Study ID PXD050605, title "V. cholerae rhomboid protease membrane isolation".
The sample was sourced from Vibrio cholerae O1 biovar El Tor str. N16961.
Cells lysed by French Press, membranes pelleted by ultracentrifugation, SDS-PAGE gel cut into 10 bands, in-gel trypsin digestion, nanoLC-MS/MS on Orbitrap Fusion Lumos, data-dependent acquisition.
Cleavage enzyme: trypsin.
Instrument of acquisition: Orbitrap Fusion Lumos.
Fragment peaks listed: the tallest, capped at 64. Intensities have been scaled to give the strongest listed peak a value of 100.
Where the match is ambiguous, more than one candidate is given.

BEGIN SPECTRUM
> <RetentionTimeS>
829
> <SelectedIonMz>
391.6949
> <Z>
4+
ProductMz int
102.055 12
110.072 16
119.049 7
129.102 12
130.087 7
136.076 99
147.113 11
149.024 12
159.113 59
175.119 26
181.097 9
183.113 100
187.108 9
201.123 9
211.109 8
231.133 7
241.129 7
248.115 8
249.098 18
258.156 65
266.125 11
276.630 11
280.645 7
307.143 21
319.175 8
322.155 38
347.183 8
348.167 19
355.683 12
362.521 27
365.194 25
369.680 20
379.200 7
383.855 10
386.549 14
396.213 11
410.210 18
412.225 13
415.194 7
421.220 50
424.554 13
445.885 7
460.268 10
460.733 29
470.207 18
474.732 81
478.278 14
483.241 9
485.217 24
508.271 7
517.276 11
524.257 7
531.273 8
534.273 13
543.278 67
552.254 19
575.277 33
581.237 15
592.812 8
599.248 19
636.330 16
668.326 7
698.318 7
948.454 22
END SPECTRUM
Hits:
  EVSVHREEIYM(ox)R: 90%
Elemental formula: C66H106N20O22S
Calculated mass: 1562.7511 Da
Error: -0.4 ppm
Intensity explained: 50%
Backbone bonds with an ion: 5 of 11
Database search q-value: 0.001
Protein's organism: Vibrio cholerae
Measured neutral mass: 1562.750 Da
Residues the ladder does not order: E1-V2, S3-V4, H5-I9
Fragment ions: 136.08 is immonium Y, 474.73 is b8-H2O++, 543.28 is y8-CH4SO++, 258.16 is y2-CH4SO, 421.22 is y3-CH4SO, 322.16 is y2, 575.28 is y8++, 175.12 is y1, 485.22 is y3, 948.45 is b8-H2O, 552.25 is HREE internal, 410.21 is b7-H2O++, 636.33 is y10-CH4SO++, 110.07 is immonium H, 534.27 is b5-H2O, 102.06 is a1, 383.86 is y8+++, 201.12 is a2, 211.11 is b2-H2O, 531.27 is b9-H2O++, 668.33 is y10++, 415.19 is REE internal, 445.89 is y10+++
Looks chimeric with: QHVIVEYC(cam)K/3 at m/z 392.53, with 147.11 is y1, 266.13 is b2, 307.14 is y2, 365.19 is b3, 470.21 is y3, 478.28 is b4, 599.25 is y4, 698.32 is y5